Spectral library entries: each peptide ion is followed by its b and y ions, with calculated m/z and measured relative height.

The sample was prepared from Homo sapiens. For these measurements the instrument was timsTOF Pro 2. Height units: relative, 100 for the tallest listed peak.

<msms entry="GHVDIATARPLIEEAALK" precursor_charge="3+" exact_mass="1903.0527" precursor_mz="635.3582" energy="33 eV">
<mz_array>983.577 855.493 805.959 593.304 531.314 522.267 409.183 402.271</mz_array>
<intensity_array>67 27 80 20 78 49 100 73</intensity_array>
<label>"y9" "y16^2+" "y15^2+" "b6" "y5" "b5" "b4" "y4"</label>
</msms>

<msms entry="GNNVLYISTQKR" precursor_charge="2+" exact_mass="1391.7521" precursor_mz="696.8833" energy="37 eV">
<mz_array>1221.695 1107.652 1008.584 895.500 861.446 774.414 732.436 661.330 619.352 532.320 498.267 431.272 385.183 303.214 286.115 172.072</mz_array>
<intensity_array>12 40 100 53 5 23 65 17 51 6 30 11 57 20 46 26</intensity_array>
<label>"y10" "y9" "y8" "y7" "b8" "b7" "y6" "b6" "y5" "y4" "b5" "y3" "b4" "y2" "b3" "b2"</label>
</msms>

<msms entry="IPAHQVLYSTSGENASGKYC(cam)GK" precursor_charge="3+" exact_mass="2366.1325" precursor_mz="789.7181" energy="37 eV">
<mz_array>1445.633 1383.690 1358.600 1257.553 1254.648 1170.521 1127.531 1113.499 1110.594 1082.510 1079.005 984.457 974.957 922.515 870.414 861.394 804.852 799.377 784.889 759.451 749.370 723.320 712.345 692.349 679.804 655.323 646.367 629.280 585.764 557.253 555.801 547.299 527.228 505.277 492.732 419.240 400.192 364.165 356.676 282.181</mz_array>
<intensity_array>100 23 22 32 47 11 11 11 11 58 24 46 47 12 13 74 55 39 73 80 12 51 59 22 38 43 76 78 30 54 59 53 30 75 48 32 47 37 27 59</intensity_array>
<label>"y14" "b13" "y13" "y12" "b12" "y11" "y21^2+" "y10" "b10" "b20^2+" "y20^2+" "y9" "y18^2+" "b8" "y8" "y16^2+" "y15^2+" "y7" "b15^2+" "b7" "b14^2+" "y14^2+" "y6" "b13^2+" "y13^2+" "y5" "b6" "y12^2+" "y11^2+" "y10^2+" "b10^2+" "b5" "y4" "b9^2+" "y9^2+" "b4" "y7^2+" "y3" "y6^2+" "b3"</label>
</msms>

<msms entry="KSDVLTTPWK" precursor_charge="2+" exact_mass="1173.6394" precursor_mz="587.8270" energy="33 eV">
<mz_array>1046.552 1028.541 959.520 844.493 842.462 745.424 745.409 644.361 632.340 543.314 531.293 430.245 430.230 333.192 331.161</mz_array>
<intensity_array>17 26 42 17 9 34 26 23 48 17 9 100 17 64 17</intensity_array>
<label>"y9" "b9" "y8" "y7" "b8" "y6" "b7" "b6" "y5" "b5" "y4" "y3" "b4" "y2" "b3"</label>
</msms>

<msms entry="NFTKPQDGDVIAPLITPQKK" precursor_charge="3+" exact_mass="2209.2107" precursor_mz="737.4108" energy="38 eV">
<mz_array>1286.638 1215.600 1108.709 1102.516 1003.448 995.625 924.588 924.533 888.421 831.400 827.535 714.451 601.367 551.762 502.228 500.319 498.316 462.797 414.271 363.166 262.119</mz_array>
<intensity_array>19 50 25 34 24 44 35 8 18 50 11 58 28 69 34 61 46 100 11 27 43</intensity_array>
<label>"b12" "b11" "y10" "b10" "b9" "y9" "y8" "y17^2+" "b8" "b7" "y7" "y6" "y5" "b10^2+" "b9^2+" "y4" "y9^2+" "y8^2+" "y7^2+" "b3" "b2"</label>
</msms>

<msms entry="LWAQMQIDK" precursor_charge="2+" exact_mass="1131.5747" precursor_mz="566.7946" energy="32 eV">
<mz_array>1019.498 833.419 762.381 634.323 503.282 499.266 375.224 371.208 300.171 262.140</mz_array>
<intensity_array>61 79 39 100 71 16 66 88 65 78</intensity_array>
<label>"y8" "y7" "y6" "y5" "y4" "b4" "y3" "b3" "b2" "y2"</label>
</msms>

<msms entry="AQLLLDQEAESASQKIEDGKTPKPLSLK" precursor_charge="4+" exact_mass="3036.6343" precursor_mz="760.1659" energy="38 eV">
<mz_array>1250.151 1241.145 1192.637 1183.704 1128.608 1128.571 1068.678 1064.086 1028.568 964.047 920.531 885.012 883.561 841.496 782.513 777.467 557.366 534.842 442.284 426.271 391.760 313.187</mz_array>
<intensity_array>33 25 60 18 33 20 41 16 9 57 26 44 17 25 31 17 47 100 18 30 24 90</intensity_array>
<label>"y23^2+" "b23^2+" "y22^2+" "y11" "y21^2+" "b21^2+" "y10" "y20^2+" "y19^2+" "y18^2+" "y17^2+" "y16^2+" "y8" "y15^2+" "y7" "y14^2+" "y5" "y10^2+" "y8^2+" "b4" "y7^2+" "b3"</label>
</msms>

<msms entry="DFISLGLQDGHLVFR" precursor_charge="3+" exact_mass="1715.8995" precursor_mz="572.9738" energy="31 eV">
<mz_array>1084.590 971.506 874.467 843.447 728.420 671.399 633.324 627.851 592.291 571.309 542.799 534.340 486.257 421.256 376.187</mz_array>
<intensity_array>13 13 31 40 24 25 37 84 72 60 53 33 100 62 99</intensity_array>
<label>"y9" "y8" "b8" "y7" "y6" "y5" "b6" "y11^2+" "b11^2+" "y10^2+" "y9^2+" "y4" "y8^2+" "y3" "b3"</label>
</msms>

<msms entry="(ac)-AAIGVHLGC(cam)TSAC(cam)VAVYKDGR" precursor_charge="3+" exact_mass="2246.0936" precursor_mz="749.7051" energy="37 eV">
<mz_array>1510.714 1340.609 1326.647 975.470 907.500 897.425 828.895 808.431 638.326 591.325 590.793 555.274 534.269 475.262 461.234 404.719 369.201 347.167 298.176 232.140</mz_array>
<intensity_array>14 35 14 12 12 61 58 49 60 13 32 55 38 12 61 45 100 13 44 24</intensity_array>
<label>"b15" "b13" "y12" "y18^2+" "y8" "y16^2+" "y15^2+" "y7" "y5" "b6" "b12^2+" "b11^2+" "y9^2+" "y4" "b9^2+" "y7^2+" "y6^2+" "y3" "b3" "y2"</label>
</msms>

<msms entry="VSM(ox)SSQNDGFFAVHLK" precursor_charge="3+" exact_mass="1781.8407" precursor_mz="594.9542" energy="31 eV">
<mz_array>1147.589 1033.547 922.357 918.520 861.498 714.430 567.361 517.277 496.324 421.175 397.256 357.719 334.143 260.197</mz_array>
<intensity_array>35 59 29 66 25 40 28 87 68 100 55 72 12 72</intensity_array>
<label>"y10" "y9" "b9" "y8" "y7" "y6" "y5" "y9^2+" "y4" "b4" "y3" "y6^2+" "b3" "y2"</label>
</msms>

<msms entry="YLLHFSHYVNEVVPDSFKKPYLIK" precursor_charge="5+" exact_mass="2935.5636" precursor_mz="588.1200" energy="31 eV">
<mz_array>1061.520 898.457 767.456 702.341 674.366 668.387 637.819 633.397 619.861 562.347 527.298 449.732 390.239 373.281 260.197</mz_array>
<intensity_array>41 29 19 38 9 11 100 9 25 49 24 11 21 18 24</intensity_array>
<label>"b8" "b7" "y13^2+" "b11^2+" "b5" "y11^2+" "b10^2+" "y5" "y10^2+" "y9^2+" "b4" "b7^2+" "b3" "y3" "y2"</label>
</msms>

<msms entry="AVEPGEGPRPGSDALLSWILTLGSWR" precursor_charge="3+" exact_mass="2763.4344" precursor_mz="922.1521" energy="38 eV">
<mz_array>1320.618 1297.672 1249.581 1233.150 1218.663 1131.631 1130.602 1091.592 1023.536 966.994 945.552 910.452 893.448 832.468 817.413 773.897 719.383 717.355 660.813 625.294 618.336 583.272 567.781 505.252 448.230 361.198</mz_array>
<intensity_array>8 13 12 39 26 13 15 7 6 52 42 30 12 37 41 24 42 36 15 32 22 15 29 100 13 30</intensity_array>
<label>"b14" "y24^2+" "b13" "y23^2+" "y10" "y9" "b22^2+" "y20^2+" "b20^2+" "b19^2+" "y8" "b18^2+" "b9" "y7" "b17^2+" "b16^2+" "y6" "b15^2+" "b14^2+" "b13^2+" "y5" "b6" "b12^2+" "y4" "y3" "y2"</label>
</msms>

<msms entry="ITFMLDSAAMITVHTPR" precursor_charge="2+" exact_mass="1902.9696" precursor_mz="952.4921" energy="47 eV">
<mz_array>1689.845 1542.777 1411.736 1298.652 1183.625 1096.593 1025.556 954.519 823.478 808.391 721.359 710.394 609.347 606.332 510.278 493.248 373.219 362.207</mz_array>
<intensity_array>20 16 33 56 16 52 16 36 92 62 49 56 34 72 100 93 46 38</intensity_array>
<label>"y15" "y14" "y13" "y12" "y11" "y10" "y9" "y8" "y7" "b7" "b6" "y6" "y5" "b5" "y4" "b4" "y3" "b3"</label>
</msms>